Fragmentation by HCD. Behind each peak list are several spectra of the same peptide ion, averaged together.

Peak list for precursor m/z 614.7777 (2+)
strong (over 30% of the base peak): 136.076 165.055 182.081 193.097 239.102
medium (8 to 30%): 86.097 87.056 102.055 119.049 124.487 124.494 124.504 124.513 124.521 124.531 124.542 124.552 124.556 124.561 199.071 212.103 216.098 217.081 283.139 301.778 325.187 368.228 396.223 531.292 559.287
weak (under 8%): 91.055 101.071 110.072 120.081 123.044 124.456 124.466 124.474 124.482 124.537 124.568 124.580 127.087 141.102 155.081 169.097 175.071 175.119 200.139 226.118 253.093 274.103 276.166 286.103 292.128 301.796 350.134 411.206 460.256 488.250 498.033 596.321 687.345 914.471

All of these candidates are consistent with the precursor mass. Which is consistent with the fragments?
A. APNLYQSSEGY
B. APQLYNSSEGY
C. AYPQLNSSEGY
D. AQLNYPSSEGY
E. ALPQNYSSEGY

A (APNLYQSSEGY). Matches among the b and y ions: 7 for A, 4 for B, 3 for C, 3 for D and 3 for E.

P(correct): 99%
Interpreted peaks: 182.08 -> y1, 136.08 -> Imm-Y, 239.10 -> y2, 86.10 -> Imm-L/I, 396.22 -> b4, 325.19 -> int. PNL, 102.06 -> Imm-E, 283.14 -> b3, 87.06 -> Imm-N, 368.23 -> a4, 559.29 -> b5, 531.29 -> a5, 101.07 -> Imm-Q, 687.35 -> b6, 141.10 -> a2, 169.10 -> b2, 488.25 -> int. PNLY, 274.10 -> int. SEG, 350.13 -> y3-H2O